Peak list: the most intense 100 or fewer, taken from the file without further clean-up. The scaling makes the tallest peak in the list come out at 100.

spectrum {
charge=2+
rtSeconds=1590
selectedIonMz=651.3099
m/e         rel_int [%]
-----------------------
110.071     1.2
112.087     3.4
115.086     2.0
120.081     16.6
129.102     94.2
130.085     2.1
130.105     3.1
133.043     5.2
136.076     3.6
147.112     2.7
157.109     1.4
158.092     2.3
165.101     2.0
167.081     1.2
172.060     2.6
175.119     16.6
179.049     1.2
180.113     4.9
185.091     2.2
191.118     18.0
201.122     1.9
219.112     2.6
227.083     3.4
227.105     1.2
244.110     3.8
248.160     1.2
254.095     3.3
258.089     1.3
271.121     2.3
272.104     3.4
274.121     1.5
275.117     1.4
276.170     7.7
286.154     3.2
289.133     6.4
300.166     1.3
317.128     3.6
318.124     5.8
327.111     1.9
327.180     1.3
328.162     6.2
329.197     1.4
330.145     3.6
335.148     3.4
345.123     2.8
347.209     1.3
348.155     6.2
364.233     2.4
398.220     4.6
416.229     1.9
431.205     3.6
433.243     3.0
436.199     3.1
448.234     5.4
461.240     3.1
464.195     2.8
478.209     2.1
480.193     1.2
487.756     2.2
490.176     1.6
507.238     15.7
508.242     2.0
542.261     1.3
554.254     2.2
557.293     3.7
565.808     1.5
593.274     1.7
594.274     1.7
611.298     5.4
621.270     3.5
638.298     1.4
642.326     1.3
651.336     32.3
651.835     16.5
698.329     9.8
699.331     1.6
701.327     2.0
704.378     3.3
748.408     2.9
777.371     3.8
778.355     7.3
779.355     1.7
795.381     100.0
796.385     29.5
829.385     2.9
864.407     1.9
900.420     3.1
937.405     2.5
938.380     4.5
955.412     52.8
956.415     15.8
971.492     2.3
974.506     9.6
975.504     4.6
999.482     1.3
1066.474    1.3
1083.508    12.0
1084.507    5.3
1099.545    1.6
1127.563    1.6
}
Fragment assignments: 175.119 is y1, 335.148 is y2, 448.234 is y3, 611.298 is y4, 698.329 is y5, 795.381 is y6, 955.412 is y7, 478.209 is y7++, 1083.508 is y8, 542.261 is y8++, 219.112 is b2, 347.209 is b3, 507.238 is b4, 157.109 is y1-H2O, 158.092 is y1-NH3, 318.124 is y2-NH3, 431.205 is y3-NH3, 594.274 is y4-NH3, 777.371 is y6-H2O, 778.355 is y6-NH3, 937.405 is y7-H2O, 938.380 is y7-NH3, 1066.474 is y8-NH3, 329.197 is b3-H2O, 191.118 is a2, 167.081 is internal-PS-H2O, 185.091 is internal-PS, 258.089 is internal-C[+57.0215]P, 274.121 is internal-LC[+57.0215], 276.170 is internal-FK, 289.133 is internal-KC[+57.0215], 327.111 is internal-C[+57.0215]PS-H2O, 330.145 is internal-PSY-H2O, 345.123 is internal-C[+57.0215]PS, 348.155 is internal-PSY, 436.199 is internal-FKC[+57.0215], 461.240 is internal-PSYL, 621.270 is internal-PSYLC[+57.0215], 112.087 is R-NH3 immonium, 120.081 is F immonium, 133.043 is C(cam) immonium, 136.076 is Y immonium, 508.242 is b4 M+1, 699.331 is y5 M+1, 779.355 is y6-NH3 M+1, 796.385 is y6 M+1, 956.415 is y7 M+1, 1084.507 is y8 M+1
Assignment: AFKC[+57.0215]PSYLC[+57.0215]R
ID confidence: 0.99
Monoisotopic mass: 1300.6056 Da; Matched intensity: 60%

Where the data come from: Recorded for this sample: run type: standard. Dissociation method: HCD. Material: synthetic peptides.